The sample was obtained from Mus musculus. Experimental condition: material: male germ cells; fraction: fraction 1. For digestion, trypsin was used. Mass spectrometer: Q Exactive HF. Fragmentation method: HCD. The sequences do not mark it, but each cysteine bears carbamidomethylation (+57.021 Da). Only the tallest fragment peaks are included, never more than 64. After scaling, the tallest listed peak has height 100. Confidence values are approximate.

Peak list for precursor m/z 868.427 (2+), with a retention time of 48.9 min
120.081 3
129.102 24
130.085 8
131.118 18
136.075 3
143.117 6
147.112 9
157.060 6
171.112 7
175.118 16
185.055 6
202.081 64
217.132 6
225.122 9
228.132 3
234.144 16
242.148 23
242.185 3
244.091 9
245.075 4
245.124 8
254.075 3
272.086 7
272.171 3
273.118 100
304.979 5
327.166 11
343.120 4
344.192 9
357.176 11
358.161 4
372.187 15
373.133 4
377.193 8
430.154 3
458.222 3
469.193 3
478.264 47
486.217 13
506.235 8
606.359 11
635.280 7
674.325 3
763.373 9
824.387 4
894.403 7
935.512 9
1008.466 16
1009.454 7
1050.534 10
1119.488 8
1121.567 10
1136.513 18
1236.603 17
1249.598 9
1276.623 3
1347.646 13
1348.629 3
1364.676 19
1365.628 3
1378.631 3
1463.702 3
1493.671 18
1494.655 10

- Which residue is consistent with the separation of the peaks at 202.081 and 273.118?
  The distance between the peaks is 71.037, which fits the residue mass of alanine (A), 71.037.

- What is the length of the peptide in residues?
  16 residues long.

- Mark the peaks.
  y1 at 147.112, y2 at 234.144, y4 at 478.264, y5 at 606.359, y8 at 935.512, y9 at 1050.534, y10 at 1121.567, y11 at 1236.603, y12 at 1364.676, b2 at 202.081, b3 at 273.118, b4 at 372.187, y1-H2O at 129.102, y1-NH3 at 130.085, y12-NH3 at 1347.646, y12-NH3(2+) at 674.325, b2-NH3 at 185.055, a3 at 245.124, a4 at 344.192, internal-AV-CO at 143.117, internal-AV at 171.112, internal-VQ at 228.132, internal-LK at 242.185, internal-QD at 244.091, internal-QDAD at 430.154, immonium F at 120.081

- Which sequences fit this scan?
  SNAVQDADSELKPFSK
Est. probability: 99%

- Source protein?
  Zinc finger MYM-type protein 4 (Zmym4, A2A791), residues 1117 to 1132.